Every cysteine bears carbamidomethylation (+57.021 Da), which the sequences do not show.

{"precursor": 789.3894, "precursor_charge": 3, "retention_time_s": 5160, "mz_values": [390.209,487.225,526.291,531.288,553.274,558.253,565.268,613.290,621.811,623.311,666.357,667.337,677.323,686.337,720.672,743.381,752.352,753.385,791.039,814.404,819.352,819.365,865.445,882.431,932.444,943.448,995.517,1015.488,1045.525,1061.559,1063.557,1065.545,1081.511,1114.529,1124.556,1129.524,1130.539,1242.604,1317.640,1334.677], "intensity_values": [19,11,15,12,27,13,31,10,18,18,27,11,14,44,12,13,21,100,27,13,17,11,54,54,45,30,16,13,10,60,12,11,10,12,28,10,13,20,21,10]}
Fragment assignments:
- 753.39: y(6)
- 882.43: y(7)
- 686.34: b(13)^2+
- 565.27: b(11)^2+
- 943.45: b(10)
- 1124.56: y(9)
- 553.27: y(4)
- 666.36: y(5)
- 1242.60: b(12)
- 390.21: y(3)
- 621.81: b(12)^2+
- 995.52: y(8)
- 677.32: b(13)-18^2+
- 558.25: internal-EWLE
- 814.40: b(9)
- 613.29: b(12)-17^2+
- 1129.52: b(11)
Plausible peptides:
1. KSN[Deamidated]GGALANEWLELESLYQSR (0.70)
2. KSNGGALAN[Deamidated]EWLELESLYQSR (0.20)
The peaks do not settle the modification site.
Measured neutral mass: 2365.146 Da

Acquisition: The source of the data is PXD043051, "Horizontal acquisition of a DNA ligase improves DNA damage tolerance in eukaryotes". The sample comes from Adineta vaga. Sample details: material: whole animal soluble protein extract. Cleavage enzyme: trypsin. Acquisition was done on timsTOF Pro.